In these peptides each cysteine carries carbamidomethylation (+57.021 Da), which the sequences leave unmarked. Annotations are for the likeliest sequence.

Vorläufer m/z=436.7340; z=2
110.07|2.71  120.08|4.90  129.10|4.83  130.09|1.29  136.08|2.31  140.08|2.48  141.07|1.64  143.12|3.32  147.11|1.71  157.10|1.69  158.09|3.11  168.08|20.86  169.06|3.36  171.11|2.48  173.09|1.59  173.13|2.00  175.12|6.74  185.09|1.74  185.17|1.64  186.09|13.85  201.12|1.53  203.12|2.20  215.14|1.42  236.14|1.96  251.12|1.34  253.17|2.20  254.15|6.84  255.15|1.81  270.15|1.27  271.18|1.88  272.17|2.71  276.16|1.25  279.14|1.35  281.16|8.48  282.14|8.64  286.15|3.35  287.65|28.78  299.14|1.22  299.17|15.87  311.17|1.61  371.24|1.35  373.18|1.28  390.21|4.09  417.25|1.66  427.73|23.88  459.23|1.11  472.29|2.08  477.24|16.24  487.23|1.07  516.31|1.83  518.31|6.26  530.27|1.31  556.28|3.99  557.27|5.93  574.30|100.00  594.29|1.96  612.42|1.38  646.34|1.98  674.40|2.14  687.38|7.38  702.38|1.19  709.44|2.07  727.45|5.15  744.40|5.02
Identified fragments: 143.12 is GI-CO internal, 157.10 is PS-CO internal, 158.09 is a2, 168.08 is b2-H2O, 169.06 is b2-NH3, 171.11 is GI internal, 175.12 is y1, 185.09 is PS internal, 186.09 is b2, 271.18 is a3, 276.16 is y2, 279.14 is y5-NH3++, 281.16 is b3-H2O, 282.14 is b3-NH3, 287.65 is y5++, 299.14 is PSN internal, 299.17 is b3, 373.18 is y3-NH3, 390.21 is y3, 427.73 is prec-H2O++, 459.23 is y4-H2O, 477.24 is y4, 556.28 is y5-H2O, 557.27 is y5-NH3, 574.30 is y5, 687.38 is y6, 744.40 is y7
Sequence: QGIPSNTR, probability 99%
Modified residues: none
From protein: Leucine-rich repeat-containing protein 4 (LRRC4, Q9HBW1)
Position in protein: 71-78
Protein's organism: Homo sapiens
Residues the ladder does not order: none

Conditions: Species of origin: Homo sapiens. The data were collected using HCD fragmentation.